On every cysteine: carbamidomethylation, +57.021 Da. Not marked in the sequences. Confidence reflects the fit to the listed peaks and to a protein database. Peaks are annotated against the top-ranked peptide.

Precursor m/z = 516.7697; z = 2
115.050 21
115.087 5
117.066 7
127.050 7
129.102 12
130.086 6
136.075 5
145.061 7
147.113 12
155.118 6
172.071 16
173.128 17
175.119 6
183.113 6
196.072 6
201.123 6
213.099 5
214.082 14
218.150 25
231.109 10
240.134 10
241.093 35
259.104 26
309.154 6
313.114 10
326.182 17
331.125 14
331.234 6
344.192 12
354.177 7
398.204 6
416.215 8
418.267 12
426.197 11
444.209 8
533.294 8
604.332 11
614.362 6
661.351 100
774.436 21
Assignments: y7 (661.351), b4-H2O (241.093), b4 (259.104), y2 (218.150), y8 (774.436), b2 (115.050), b3 (172.071), int GADS (331.125), y1-H2O (129.102), y4 (418.267), y1 (147.113), y6 (604.332), a4 (231.109), y5 (533.294), b5-H2O (354.177), int GS (145.061), int GS-CO (117.066), int GS-H2O (127.050), y1-NH3 (130.086), y2-NH3 (201.123), y3 (331.234)
Possible identities:
  GGGSIGADSIAK - 99%
Modified residues: none; Theoretical neutral mass: 1031.5247 Da; Backbone bonds with an ion: 10 of 11; Observed mass: 1031.525 Da; Peptide ends: one end was not made by the enzyme; Order not fixed by the main ion series: none

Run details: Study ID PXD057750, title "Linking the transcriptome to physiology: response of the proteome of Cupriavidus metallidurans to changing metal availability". The sample derives from Cupriavidus metallidurans CH34. Recorded for this sample: medium: Tris-buffered mineral salt medium with sodium gluconate. The digesting enzyme was trypsin. Instrument: Orbitrap Exploris 480 (fragmentation by HCD).